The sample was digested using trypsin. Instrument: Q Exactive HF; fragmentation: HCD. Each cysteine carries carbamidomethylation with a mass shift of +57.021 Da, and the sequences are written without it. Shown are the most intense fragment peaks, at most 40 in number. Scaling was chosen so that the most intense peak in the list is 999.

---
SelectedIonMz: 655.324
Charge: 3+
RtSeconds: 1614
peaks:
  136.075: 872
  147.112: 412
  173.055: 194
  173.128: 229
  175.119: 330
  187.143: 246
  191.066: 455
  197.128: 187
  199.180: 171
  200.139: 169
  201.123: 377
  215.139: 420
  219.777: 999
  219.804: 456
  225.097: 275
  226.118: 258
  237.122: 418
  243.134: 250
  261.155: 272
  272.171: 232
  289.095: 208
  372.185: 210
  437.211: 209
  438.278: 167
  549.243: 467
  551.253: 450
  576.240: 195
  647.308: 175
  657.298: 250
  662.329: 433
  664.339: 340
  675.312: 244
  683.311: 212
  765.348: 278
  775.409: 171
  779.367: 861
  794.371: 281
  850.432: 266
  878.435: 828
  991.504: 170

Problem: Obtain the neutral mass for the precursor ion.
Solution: Computed: 1962.950 Da. Method: (m/z − 1.00728) × 3.

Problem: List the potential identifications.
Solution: TYSHSVLNDATLLCQNK
How sure: secure, 99%

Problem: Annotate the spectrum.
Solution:
imm. Y: 136.075
y1: 147.112
a2: 237.122
y2: 261.155
y3-NH3: 372.185
y4: 549.243
b5: 576.240
b6-H2O: 657.298
y5: 662.329
b6: 675.312
y6: 775.409
b14-H2O++: 779.367
y15++: 850.432

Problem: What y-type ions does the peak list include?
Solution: y1, y2, y4, y5, y6 and y15.

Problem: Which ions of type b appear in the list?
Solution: b5 and b6.